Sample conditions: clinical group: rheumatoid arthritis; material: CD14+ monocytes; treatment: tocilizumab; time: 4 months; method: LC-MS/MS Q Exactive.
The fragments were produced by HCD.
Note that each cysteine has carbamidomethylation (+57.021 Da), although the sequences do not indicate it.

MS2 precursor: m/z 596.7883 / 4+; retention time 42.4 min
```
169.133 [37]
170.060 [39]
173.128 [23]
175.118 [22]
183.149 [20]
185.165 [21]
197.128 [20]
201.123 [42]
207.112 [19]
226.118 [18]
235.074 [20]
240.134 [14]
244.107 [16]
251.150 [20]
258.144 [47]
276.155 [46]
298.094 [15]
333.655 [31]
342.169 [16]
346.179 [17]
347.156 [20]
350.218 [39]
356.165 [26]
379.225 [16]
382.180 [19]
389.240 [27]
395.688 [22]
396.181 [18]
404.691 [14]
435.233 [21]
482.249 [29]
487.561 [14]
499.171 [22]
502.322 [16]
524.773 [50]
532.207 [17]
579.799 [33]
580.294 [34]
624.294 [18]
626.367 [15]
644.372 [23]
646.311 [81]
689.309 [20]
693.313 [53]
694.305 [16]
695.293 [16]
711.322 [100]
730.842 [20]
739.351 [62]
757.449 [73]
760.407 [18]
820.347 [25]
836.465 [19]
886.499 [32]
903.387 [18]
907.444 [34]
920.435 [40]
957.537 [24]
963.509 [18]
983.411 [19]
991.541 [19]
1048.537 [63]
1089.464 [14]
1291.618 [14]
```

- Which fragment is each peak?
    276.155 y2
  389.240 y3
  502.322 y4
  760.407 y6
  920.435 y7
  1048.537 y8
  524.773 y8++
  1291.618 y11
  646.311 y11++
  739.351 y12++
  350.218 b3
  624.294 b5
  711.322 b6
  356.165 b6++
  404.691 b7++
  907.444 b8
  258.144 y2-H2O
  730.842 y12-NH3++
  693.313 b6-H2O
  347.156 b6-H2O++
  395.688 b7-H2O++
  396.181 b7-NH3++
  185.165 a2
  169.133 int. PV-CO
  197.128 int. PV
  244.107 int. WG
  251.150 int. IH
  298.094 int. HC
  499.171 int. HCNS
  532.207 int. CEEL

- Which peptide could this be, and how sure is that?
  1. VIHCNSPVWGADKCEELLEK - high

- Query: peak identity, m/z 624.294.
  What appears at m/z 624.294 is b5, namely the first 5 residues (VIHCN), charge 1+.

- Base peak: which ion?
  The peak at m/z 711.322 is assigned to b6, which represents the first 6 residues (VIHCNS), charge 1+.